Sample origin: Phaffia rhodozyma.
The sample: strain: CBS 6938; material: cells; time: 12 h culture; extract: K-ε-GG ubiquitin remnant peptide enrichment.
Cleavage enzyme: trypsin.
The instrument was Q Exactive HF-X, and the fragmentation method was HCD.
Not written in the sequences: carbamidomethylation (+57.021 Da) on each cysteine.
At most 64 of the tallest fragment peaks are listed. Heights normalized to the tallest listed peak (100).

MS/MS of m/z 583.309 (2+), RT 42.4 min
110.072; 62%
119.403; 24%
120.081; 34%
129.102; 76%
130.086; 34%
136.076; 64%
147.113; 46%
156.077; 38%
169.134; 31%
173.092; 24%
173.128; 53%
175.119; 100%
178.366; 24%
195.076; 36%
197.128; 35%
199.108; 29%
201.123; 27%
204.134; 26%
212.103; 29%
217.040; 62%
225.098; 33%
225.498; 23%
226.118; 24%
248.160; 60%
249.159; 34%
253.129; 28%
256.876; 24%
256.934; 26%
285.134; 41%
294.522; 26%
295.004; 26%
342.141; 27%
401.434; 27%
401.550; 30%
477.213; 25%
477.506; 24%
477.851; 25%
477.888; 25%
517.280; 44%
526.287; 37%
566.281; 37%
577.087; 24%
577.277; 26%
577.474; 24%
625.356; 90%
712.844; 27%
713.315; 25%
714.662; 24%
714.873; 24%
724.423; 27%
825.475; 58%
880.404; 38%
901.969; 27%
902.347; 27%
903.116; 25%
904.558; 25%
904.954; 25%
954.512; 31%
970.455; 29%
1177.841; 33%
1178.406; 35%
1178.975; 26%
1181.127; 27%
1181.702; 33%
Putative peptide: NPETVYTITK (99%)
Mods: none; Molecular formula: C52H84N12O18; Calculated mass: 1164.6027 Da; Share of listed intensity explained: 28%; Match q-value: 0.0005; Source protein: Translation initiation factor 5 (EIF-5) (A0A0F7SYM7); Order not fixed by the main ion series: Y6-I8
Fragment ions: 147.113 is y1, 248.160 is y2, 625.356 is y5, 724.423 is y6, 825.475 is y7, 954.512 is y8, 526.287 is y9^2, 212.103 is b2, 129.102 is y1-H2O, 130.086 is y1-NH3, 517.280 is y9-H2O^2, 195.076 is b2-NH3, 136.076 is immonium Y